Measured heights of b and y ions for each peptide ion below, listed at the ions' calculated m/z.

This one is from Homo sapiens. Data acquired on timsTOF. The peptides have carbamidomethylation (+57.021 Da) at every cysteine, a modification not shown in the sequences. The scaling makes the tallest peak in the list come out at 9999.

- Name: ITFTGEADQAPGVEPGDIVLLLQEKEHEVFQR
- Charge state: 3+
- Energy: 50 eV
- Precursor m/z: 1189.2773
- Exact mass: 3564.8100
1423.738 | 5727 "y25 2+"
1266.677 | 6337 "y22 2+"
1189.639 | 9999 "y20 2+"
1140.105 | 7939 "y19 2+"
1034.479 | 5190 "b10"
963.442 | 4274 "b9"
835.383 | 2900 "b8"
720.356 | 2595 "b7"
678.357 | 3664 "y5"
649.319 | 4199 "b6"
$$$$

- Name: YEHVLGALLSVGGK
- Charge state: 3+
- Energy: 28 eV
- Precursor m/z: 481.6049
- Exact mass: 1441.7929
883.467 | 3012 "b8"
770.383 | 5898 "b7"
699.346 | 2949 "b6"
673.424 | 577 "y7"
642.325 | 3332 "b5"
560.340 | 9999 "y6"
447.256 | 6025 "y5"
430.172 | 5063 "b3"
360.224 | 3589 "y4"
261.156 | 6152 "y3"
$$$$

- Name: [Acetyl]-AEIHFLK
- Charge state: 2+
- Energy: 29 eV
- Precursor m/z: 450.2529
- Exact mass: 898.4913
786.451 | 5317 "y6"
657.408 | 7162 "y5"
544.324 | 9999 "y4"
493.241 | 5532 "b4"
356.182 | 2624 "b3"
243.098 | 4680 "b2"
$$$$

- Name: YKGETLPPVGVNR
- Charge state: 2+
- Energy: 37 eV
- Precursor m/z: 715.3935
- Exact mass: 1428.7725
1138.621 | 2030 "y11"
1081.600 | 2330 "y10"
952.557 | 9999 "y9"
851.510 | 3083 "y8"
789.414 | 1804 "b7"
738.426 | 7895 "y7"
692.361 | 6088 "b6"
641.373 | 3984 "y6"
579.277 | 5790 "b5"
445.252 | 6313 "y4"
$$$$

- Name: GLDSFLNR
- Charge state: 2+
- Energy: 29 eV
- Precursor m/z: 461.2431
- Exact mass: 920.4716
751.373 | 4963 "y6"
636.346 | 9999 "y5"
549.314 | 5956 "y4"
402.246 | 3344 "y3"
289.162 | 4484 "y2"
286.140 | 2573 "b3"
$$$$

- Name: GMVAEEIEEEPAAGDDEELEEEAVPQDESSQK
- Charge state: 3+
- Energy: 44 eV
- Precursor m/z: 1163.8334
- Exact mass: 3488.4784
1380.578 | 4707 "y25 2+"
1285.562 | 4191 "b12"
1251.536 | 4853 "y23 2+"
1217.564 | 3015 "y11"
1187.014 | 6323 "y22 2+"
1117.472 | 735 "b10"
1017.485 | 5439 "y9"
988.429 | 3750 "b9"
918.416 | 9706 "y8"
859.392 | 1544 "y15 2+"
859.387 | 3896 "b8"
821.364 | 4043 "y7"
730.344 | 6542 "b7"
693.305 | 1911 "y6"
673.807 | 7353 "y12 2+"
617.260 | 4265 "b6"
578.278 | 4411 "y5"
544.765 | 5883 "y10 2+"
509.246 | 9999 "y9 2+"
459.712 | 3308 "y8 2+"
449.235 | 5883 "y4"
$$$$

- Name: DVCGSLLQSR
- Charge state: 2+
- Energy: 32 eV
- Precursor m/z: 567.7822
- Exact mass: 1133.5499
920.462 | 7597 "y8"
760.431 | 9999 "y7"
703.410 | 6498 "y6"
616.378 | 6298 "y5"
503.294 | 9799 "y4"
390.210 | 5497 "y3"
375.133 | 7001 "b3"
262.151 | 5698 "y2"
$$$$